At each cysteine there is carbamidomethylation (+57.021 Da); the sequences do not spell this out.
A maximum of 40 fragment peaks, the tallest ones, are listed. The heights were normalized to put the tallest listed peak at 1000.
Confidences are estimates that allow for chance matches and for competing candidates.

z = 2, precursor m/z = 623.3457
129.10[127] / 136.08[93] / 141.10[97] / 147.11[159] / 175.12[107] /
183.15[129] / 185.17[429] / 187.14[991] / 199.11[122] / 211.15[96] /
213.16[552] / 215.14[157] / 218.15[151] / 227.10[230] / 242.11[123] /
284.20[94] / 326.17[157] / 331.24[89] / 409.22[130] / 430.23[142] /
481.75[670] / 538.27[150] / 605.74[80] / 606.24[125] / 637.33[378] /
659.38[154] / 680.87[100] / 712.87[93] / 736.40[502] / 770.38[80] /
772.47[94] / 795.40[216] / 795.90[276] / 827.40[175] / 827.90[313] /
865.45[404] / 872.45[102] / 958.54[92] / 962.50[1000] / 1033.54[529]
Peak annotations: y1 175.12 | y3 409.22 | y4 538.27 | y5 637.33 | y6 736.40 | y7 865.45 | y8 962.50 | y8 2+ 481.75 | y9 1033.54 | b2 213.16 | b3 284.20 | a2 185.17 | PE-CO internal 199.11 | PE internal 227.10 | PEV internal 326.17 | Imm-Y 136.08
Potential peptides:
1) LVAPEVVEAYR (99%)
Calculated monoisotopic mass: 1244.6765 Da
Error: +0.3 ppm
Backbone bonds with an ion: 8 of 10
From protein: RNA helicase (ddx-27, Q95XM9)
Observed mass: 1244.677 Da

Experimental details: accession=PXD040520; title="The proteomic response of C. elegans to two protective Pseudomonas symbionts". Sample organism: Caenorhabditis elegans. The proteins had been digested by trypsin. Recorded with HCD fragmentation (instrument: Orbitrap Fusion Lumos).